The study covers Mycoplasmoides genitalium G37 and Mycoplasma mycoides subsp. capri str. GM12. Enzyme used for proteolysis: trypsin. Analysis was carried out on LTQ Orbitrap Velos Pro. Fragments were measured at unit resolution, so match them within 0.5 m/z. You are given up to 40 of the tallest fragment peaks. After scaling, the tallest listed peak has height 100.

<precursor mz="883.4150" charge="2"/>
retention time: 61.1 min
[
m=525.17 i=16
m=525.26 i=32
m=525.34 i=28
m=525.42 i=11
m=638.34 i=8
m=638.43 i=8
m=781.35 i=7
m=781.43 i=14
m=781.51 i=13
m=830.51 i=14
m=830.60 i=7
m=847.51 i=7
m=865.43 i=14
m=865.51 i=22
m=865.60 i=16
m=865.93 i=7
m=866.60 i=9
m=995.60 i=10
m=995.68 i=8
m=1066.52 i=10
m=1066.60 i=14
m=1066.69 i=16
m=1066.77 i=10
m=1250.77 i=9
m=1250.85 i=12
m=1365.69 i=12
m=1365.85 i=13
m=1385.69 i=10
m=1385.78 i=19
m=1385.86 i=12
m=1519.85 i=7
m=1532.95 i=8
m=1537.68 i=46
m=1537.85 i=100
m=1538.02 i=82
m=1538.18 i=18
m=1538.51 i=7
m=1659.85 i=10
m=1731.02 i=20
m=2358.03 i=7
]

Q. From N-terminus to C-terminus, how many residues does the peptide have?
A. Residues: 16.

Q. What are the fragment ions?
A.
781.43,y6
995.60,y8 +VD
1066.69,y9 +A
1250.85,y11 +AL
1365.85,y12 +D
1537.85,y14 +GD
1385.78,b13
1532.95,b14 +F
525.17,y9-H2O²⁺
1519.85,y14-H2O

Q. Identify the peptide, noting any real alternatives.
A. IDGDDALAVDREDFSK
Estimated confidence: 99%

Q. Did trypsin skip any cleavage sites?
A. The sequence shows 1: after R11.

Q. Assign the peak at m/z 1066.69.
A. The ion observed at m/z 1066.69 is y9. It represents the last 9 residues (AVDREDFSK), charge 1+.

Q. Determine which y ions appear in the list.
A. y6, y8, y9, y11, y12 and y14.